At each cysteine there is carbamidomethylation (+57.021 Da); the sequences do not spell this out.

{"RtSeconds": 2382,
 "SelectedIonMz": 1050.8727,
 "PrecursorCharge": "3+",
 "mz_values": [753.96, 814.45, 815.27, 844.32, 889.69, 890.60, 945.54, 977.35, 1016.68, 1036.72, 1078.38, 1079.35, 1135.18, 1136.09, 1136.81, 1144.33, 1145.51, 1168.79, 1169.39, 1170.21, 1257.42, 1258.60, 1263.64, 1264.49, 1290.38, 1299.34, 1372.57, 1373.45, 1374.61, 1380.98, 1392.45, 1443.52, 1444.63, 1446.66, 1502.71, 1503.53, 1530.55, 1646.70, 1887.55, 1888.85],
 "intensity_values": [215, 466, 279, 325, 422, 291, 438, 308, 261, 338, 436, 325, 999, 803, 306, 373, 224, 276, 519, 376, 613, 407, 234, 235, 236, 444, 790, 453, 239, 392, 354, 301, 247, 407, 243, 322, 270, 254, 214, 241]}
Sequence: TVIRNPYTAQIDASDLEKGTYPYYMLK
Est. probability: 99%
Calculated mass: 3149.5743 Da; Precursor mass error: +7.0 ppm; Bonds covered: 17 of 26; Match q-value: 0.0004; Source protein: Glutamine--fructose-6-phosphate aminotransferase [isomerizing] (glmS, A0A2T5INW7); Taxon: Trichococcus patagoniensis; Measured neutral mass: 3149.596 Da; Order not fixed by the main ion series: T1-Y7, A9-Q10, D15-L16, P22-Y23
Annotation: 1135.18 = y9, 1136.09 = y9 iso1, 1372.57 = b12, 1257.42 = b11, 1169.39 = b21++, 814.45 = y6, 1373.45 = b12 iso1, 1299.34 = b23++, 945.54 = b8, 1078.38 = y8, 889.69 = y15++, 1446.66 = b25++, 1258.60 = b11 iso1, 1380.98 = b24++, 1144.33 = b10, 1392.45 = y11, 1036.72 = b19++, 844.32 = b7, 1079.35 = y8 iso1, 977.35 = y7, 1443.52 = b13, 815.27 = y6 iso1, 1530.55 = b14, 1444.63 = b13 iso1, 1502.71 = b26++, 1290.38 = b23-H2O++ or b23-NH3++, 1263.64 = y10, 1145.51 = b10 iso1

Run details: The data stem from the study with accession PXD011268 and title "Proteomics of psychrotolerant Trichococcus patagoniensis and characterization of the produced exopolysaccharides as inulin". Sampled organism(s): Trichococcus patagoniensis. Conditions of this sample: strain: DSM 18806T; material: cells; treatment: growth at 30 °C; extract: French press lysate, in-gel tryptic digest; fraction: gel slice b. Digested with trypsin. Instrument = LTQ Orbitrap; fragmentation = CID. The fragment scans are low resolution (about ±0.5 m/z).